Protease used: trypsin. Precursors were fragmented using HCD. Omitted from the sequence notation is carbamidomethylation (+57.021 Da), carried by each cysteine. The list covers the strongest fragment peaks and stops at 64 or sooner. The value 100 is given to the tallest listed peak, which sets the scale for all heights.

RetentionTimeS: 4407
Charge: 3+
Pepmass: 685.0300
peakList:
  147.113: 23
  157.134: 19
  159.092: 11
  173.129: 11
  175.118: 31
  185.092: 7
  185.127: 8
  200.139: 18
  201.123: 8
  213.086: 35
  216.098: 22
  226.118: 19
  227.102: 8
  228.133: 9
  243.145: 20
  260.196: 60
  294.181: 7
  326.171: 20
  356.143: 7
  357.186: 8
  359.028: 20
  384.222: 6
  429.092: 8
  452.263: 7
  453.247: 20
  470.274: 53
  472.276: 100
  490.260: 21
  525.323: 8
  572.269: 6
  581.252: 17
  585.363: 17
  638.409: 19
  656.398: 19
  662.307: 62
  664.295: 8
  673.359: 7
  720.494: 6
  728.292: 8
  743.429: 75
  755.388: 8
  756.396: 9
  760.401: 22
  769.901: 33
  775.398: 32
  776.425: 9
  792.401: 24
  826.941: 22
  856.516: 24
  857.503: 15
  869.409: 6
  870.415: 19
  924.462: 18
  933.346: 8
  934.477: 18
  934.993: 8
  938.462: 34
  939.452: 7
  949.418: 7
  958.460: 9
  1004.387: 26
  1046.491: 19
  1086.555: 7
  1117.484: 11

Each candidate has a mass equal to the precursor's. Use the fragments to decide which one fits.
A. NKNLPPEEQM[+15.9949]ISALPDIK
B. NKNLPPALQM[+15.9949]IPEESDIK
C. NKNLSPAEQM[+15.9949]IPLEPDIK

A
b and y ions that find a matching peak: 11 for A, 6 for B and 7 for C.

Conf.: 0.90
Assignments: 147.113 y1 | 157.134 AL-CO internal | 173.129 IS-CO internal | 185.092 PD-CO internal | 185.127 AL internal | 200.139 NL-CO internal | 201.123 IS internal | 213.086 PD internal | 226.118 b2-NH3 | 227.102 PE internal | 228.133 NL internal | 243.145 b2 | 260.196 y2 | 326.171 LPD internal | 356.143 PEE internal | 357.186 b3 | 452.263 b4-H2O | 453.247 b4-NH3 | 470.274 b4 | 472.276 y4 | 581.252 PPEEQ internal | 585.363 y5 | 656.398 y6 | 728.292 PPEEQM[+15.9949] internal | 743.429 y7 | 760.401 y14-CH4SO 2+ | 792.401 y14 2+ | 856.516 y8